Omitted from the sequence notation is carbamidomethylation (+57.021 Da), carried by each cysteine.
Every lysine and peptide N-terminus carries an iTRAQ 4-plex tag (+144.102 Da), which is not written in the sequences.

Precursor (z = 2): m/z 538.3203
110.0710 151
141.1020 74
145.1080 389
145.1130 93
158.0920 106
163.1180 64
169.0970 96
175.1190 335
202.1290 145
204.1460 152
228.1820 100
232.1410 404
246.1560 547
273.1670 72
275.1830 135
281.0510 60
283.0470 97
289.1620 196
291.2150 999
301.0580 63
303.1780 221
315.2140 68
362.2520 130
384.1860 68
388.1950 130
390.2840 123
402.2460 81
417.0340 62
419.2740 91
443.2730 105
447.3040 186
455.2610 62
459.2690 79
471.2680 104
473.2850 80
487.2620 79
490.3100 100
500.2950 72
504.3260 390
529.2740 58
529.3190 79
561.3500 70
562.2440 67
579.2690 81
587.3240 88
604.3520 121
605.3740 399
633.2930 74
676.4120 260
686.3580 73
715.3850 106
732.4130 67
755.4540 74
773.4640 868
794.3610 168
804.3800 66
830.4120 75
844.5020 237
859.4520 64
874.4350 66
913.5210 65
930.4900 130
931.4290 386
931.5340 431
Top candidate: SAPATGGVK (prob. 0.99)
Modified residues: only the fixed ones | Elemental formula: C41[13C]6H82N12[15N]2O14 | Precursor mass error: -1.5 ppm | Intensity explained: 51% | Cleavages seen: 8 of 8 | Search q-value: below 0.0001 | Residues the ladder does not order: none
Explained peaks:
110.0710 151 ?
141.1020 74 internal AP-CO
145.1080 389 intact tag
145.1130 93 ?
158.0920 106 ?
163.1180 64 ?
169.0970 96 internal AP
175.1190 335 ?
202.1290 145 ?
204.1460 152 a1
228.1820 100 ?
232.1410 404 b1
246.1560 547 ?
273.1670 72 ?
275.1830 135 a2
281.0510 60 ?
283.0470 97 ?
289.1620 196 ?
291.2150 999 y1
301.0580 63 ?
303.1780 221 b2
315.2140 68 ?
362.2520 130 ?
384.1860 68 internal PATGG
388.1950 130 ?
390.2840 123 y2
402.2460 81 ?
417.0340 62 ?
419.2740 91 ?
443.2730 105 a4
447.3040 186 y3
455.2610 62 ?
459.2690 79 ?
471.2680 104 b4
473.2850 80 ?
487.2620 79 ?
490.3100 100 ?
500.2950 72 ?
504.3260 390 y4
529.2740 58 ?
529.3190 79 precursor-H2O²⁺
561.3500 70 ?
562.2440 67 ?
579.2690 81 ?
587.3240 88 ?
604.3520 121 ?
605.3740 399 y5
633.2930 74 ?
676.4120 260 y6
686.3580 73 b7
715.3850 106 ?
732.4130 67 ?
755.4540 74 y7-H2O
773.4640 868 y7
794.3610 168 ?
804.3800 66 ?
830.4120 75 ?
844.5020 237 y8
859.4520 64 ?
874.4350 66 ?
913.5210 65 ?
930.4900 130 ?
931.4290 386 ?
931.5340 431 ?

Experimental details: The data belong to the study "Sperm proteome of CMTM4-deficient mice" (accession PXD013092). In terms of species, the sample is from Mus musculus. Recorded for this sample: material: sperm; itraq mix: Cmtm4 knockout and wild type. The protein sample was treated with trypsin for digestion. Data were collected on Q Exactive.